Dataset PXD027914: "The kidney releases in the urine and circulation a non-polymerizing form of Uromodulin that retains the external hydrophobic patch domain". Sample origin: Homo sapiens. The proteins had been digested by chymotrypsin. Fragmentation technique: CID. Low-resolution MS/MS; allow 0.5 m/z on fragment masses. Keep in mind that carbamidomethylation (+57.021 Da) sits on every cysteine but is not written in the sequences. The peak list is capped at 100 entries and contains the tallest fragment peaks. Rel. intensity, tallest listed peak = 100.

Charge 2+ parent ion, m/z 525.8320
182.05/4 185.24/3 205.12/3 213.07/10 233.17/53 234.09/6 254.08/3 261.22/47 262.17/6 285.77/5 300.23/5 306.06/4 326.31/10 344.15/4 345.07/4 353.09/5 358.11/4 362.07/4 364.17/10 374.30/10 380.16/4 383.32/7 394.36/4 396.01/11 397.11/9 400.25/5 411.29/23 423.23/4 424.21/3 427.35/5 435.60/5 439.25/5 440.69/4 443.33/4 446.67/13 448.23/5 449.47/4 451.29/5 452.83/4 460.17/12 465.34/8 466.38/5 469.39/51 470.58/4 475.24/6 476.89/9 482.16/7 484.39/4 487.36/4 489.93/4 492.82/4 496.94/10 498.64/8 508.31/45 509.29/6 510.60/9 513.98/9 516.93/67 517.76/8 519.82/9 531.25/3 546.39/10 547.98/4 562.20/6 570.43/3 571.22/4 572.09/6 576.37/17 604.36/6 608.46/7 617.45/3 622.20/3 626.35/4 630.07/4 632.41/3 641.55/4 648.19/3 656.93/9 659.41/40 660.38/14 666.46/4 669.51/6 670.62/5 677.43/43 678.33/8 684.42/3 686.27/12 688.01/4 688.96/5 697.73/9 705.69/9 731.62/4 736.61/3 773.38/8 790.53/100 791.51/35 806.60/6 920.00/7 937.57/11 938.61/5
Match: IFLTKSTKL (99%)
Modified residues: none; Precursor mass error: +0.9 ppm; Explained intensity: 42%; Backbone bonds with an ion: 5 of 8; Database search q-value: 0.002; Order not fixed by the main ion series: S6-L9
Explained peaks: 233.17 -> a2; 261.22 -> b2; 374.30 -> b3; 396.01 -> y7²⁺; 448.23 -> y4; 469.39 -> y8²⁺; 475.24 -> b4; 516.93 -> p-H2O²⁺; 576.37 -> y5; 677.43 -> y6; 678.33 -> y6 13C; 773.38 -> b7-H2O; 790.53 -> y7; 937.57 -> y8; 938.61 -> y8 13C